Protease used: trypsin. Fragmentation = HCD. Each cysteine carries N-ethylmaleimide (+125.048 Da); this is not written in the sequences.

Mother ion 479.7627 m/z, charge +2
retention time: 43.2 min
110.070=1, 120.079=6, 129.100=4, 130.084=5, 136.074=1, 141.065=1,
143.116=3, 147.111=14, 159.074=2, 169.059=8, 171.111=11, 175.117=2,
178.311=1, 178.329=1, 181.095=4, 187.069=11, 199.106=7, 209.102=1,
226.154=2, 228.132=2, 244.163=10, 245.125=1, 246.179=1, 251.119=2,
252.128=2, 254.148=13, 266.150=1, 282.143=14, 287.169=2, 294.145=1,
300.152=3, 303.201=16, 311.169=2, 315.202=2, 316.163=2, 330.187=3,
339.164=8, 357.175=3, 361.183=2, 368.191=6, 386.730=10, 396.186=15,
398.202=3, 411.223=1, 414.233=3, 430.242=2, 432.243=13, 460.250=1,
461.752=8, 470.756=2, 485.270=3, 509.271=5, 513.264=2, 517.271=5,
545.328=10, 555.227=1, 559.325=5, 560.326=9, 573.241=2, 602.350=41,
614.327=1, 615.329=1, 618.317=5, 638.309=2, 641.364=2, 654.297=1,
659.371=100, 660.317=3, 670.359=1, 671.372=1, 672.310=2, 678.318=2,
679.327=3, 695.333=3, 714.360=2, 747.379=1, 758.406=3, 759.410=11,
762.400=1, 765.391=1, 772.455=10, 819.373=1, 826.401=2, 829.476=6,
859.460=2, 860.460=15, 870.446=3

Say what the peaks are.
y1 147.111
y2 246.179
y3 303.201
y4 432.243
y5 545.328
y6 602.350
y7 659.371
y7(2+) 330.187
y8 772.455
y8(2+) 386.730
y9 829.476
b2 187.069
b3 300.152
b4 357.175
y1-H2O 129.100
y1-NH3 130.084
y4-H2O 414.233
y7-H2O 641.364
b2-H2O 169.059
b3-H2O 282.143
b4-H2O 339.164
b5-H2O 396.186
b6-H2O 509.271
b7-H2O 638.309
b8-H2O 695.333
a2 159.074
prec-H2O(2+) 470.756
GL-CO internal 143.116
GL internal 171.111
GLG internal 228.132

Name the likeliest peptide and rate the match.
EGLGGLEGVK
Conf.: 99%
Close rivals: none found

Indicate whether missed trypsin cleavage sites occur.
Missed sites: 0.

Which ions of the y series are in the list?
y1, y2, y3, y4, y5, y6, y7, y8 and y9.